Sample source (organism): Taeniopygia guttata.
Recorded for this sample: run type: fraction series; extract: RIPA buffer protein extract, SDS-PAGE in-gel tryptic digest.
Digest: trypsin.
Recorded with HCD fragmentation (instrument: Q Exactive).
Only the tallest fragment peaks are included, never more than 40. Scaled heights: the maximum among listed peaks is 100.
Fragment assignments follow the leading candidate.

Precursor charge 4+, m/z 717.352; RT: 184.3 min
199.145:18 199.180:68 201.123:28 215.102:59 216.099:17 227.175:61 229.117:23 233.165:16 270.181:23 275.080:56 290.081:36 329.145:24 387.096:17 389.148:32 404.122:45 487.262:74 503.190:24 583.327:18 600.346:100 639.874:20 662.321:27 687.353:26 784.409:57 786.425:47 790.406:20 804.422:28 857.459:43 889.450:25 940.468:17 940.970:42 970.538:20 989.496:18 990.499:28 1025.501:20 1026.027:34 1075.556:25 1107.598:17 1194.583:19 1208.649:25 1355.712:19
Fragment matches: 199.145 (int VV), 201.123 (int EV-CO), 215.102 (b2), 216.099 (int NT), 229.117 (int EV), 270.181 (int VVA), 275.080 (int NC(cam)), 290.081 (int C(cam)E), 329.145 (b3), 389.148 (int C(cam)EV), 404.122 (int NC(cam)E), 487.262 (y4), 503.190 (int VNC(cam)E), 583.327 (y5-NH3), 600.346 (y5), 786.425 (y6), 790.406 (y13 2+), 857.459 (y7), 940.970 (y16 2+), 970.538 (y8), 990.499 (y17 2+), 1026.027 (y18 2+), 1075.556 (y19 2+), 1107.598 (y9), 1208.649 (y10), 1355.712 (y11)
Call: DVNC(cam)EVVAVSVDSHFTHLAWINTPR
Estimated confidence: 99%
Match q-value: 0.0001
Protein match: Thioredoxin-dependent peroxide reductase, mitochondrial (SFXN4, H0ZLJ2)
Position in protein: 105-129
Neutral mass: 2865.379 Da
Residues the ladder does not order: D1-V2, C4-V6, S10-D12, S13-H14, N22-R25